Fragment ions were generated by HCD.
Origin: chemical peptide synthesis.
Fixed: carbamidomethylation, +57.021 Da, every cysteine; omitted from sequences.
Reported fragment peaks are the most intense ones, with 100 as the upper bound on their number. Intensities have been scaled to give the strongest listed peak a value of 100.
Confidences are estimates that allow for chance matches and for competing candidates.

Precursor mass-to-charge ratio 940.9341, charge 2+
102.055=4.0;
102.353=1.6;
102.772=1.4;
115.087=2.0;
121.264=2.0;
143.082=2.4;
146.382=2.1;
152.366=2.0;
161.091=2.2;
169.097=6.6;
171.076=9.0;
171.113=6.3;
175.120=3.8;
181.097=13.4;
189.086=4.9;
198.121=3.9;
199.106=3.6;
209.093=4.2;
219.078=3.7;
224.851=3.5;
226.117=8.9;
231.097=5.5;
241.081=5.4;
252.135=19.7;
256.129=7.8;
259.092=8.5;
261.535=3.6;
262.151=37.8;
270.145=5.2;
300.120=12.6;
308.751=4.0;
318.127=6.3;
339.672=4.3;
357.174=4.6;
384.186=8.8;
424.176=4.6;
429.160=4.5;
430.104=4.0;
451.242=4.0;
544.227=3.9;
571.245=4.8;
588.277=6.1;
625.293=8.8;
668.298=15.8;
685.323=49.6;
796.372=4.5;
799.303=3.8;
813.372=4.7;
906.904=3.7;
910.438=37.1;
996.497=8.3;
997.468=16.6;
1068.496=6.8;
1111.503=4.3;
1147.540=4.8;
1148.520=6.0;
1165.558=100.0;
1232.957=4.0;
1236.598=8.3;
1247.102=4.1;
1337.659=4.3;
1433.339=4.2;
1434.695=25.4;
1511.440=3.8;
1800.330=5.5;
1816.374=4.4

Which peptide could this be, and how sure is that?
STEEPTAPASPQPPNDSR, confident, 99%

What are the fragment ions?
- E immonium, 102.06
- a2, 161.09
- internal-AP, 169.10
- b2-H2O, 171.08
- internal-PT-CO, 171.11
- y1, 175.12
- internal-PT-H2O, 181.10
- b2, 189.09
- internal-PT, 199.11
- internal-PQ, 226.12
- internal-TE, 231.10
- internal-EE-H2O, 241.08
- internal-PTA-H2O, 252.14
- internal-PAS, 256.13
- internal-EE, 259.09
- y2, 262.15
- internal-PTA, 270.15
- b3-H2O, 300.12
- b3, 318.13
- internal-ASPQ, 384.19
- b4-H2O, 429.16
- b5, 544.23
- y5-NH3, 571.25
- y5, 588.28
- y6-NH3, 668.30
- y6, 685.32
- y7-NH3, 796.37
- b8, 813.37
- y8, 910.44
- y9, 997.47
- b11, 1068.50
- y11-H2O, 1147.54
- y11-NH3, 1148.52
- y11, 1165.56
- y12, 1236.60
- y13, 1337.66
- y14, 1434.70

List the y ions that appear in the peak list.
y1, y2, y5, y6, y8, y9, y11, y12, y13 and y14.